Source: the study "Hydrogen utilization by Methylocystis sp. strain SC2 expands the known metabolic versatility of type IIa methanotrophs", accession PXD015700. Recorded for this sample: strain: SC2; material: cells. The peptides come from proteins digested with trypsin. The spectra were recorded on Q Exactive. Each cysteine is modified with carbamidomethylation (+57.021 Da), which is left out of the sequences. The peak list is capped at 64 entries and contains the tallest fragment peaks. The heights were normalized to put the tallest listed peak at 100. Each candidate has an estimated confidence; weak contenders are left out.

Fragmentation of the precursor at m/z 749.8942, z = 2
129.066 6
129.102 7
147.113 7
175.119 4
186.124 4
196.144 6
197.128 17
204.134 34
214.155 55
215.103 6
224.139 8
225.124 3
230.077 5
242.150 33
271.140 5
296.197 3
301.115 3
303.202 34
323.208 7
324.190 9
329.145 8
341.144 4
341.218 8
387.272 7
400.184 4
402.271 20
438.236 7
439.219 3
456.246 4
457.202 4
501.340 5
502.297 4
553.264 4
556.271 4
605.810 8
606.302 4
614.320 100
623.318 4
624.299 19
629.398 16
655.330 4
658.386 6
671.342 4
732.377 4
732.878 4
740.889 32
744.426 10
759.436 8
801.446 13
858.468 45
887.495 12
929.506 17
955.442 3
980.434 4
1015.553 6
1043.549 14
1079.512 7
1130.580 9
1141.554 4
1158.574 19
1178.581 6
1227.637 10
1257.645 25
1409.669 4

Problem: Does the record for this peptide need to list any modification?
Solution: Negative.

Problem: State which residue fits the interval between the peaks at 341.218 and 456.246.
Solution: The gap equals 115.028 and corresponds to aspartate (D), which has a residue mass of 115.027.

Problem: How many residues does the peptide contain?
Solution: Its length is 16 residues.

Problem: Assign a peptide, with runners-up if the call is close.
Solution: QIVDNAGGDGAVVVGK
Probability correct: 0.99
Alternative assignments: none in contention

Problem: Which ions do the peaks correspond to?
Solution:
internal AG: 129.066
y(1)-H2O: 129.102
y(1): 147.113
y(2)-H2O: 186.124
y(2): 204.134
a(2): 214.155
internal VD: 215.103
b(2)-H2O: 224.139
b(2)-NH3: 225.124
internal DN: 230.077
b(2): 242.150
internal DNA: 301.115
y(3): 303.202
b(3)-H2O: 323.208
b(3)-NH3: 324.190
internal VDN: 329.145
b(3): 341.218
internal VDNA: 400.184
y(4): 402.271
b(4)-H2O: 438.236
b(4)-NH3: 439.219
b(4): 456.246
y(5): 501.340
b(5)-NH3: 553.264
b(6)-H2O: 623.318
b(6)-NH3: 624.299
y(7): 629.398
parent-H2O^2: 740.889
y(8): 744.426
y(9): 801.446
y(10): 858.468
y(11): 929.506
b(11)-H2O: 980.434
y(12): 1043.549
b(12)-H2O: 1079.512
y(13)-NH3: 1141.554
y(13): 1158.574
b(13)-H2O: 1178.581
y(14): 1257.645
Further peaks fit a co-eluting peptide: VGNPDQQTGVDIVR, 2+, precursor 749.38. Ions: y(1) 175.119, b(3) 271.140, y(3) 387.272, y(4) 502.297, y(6) 658.386, y(7) 759.436, y(8) 887.495, y(9) 1015.553, y(10) 1130.580, y(11) 1227.637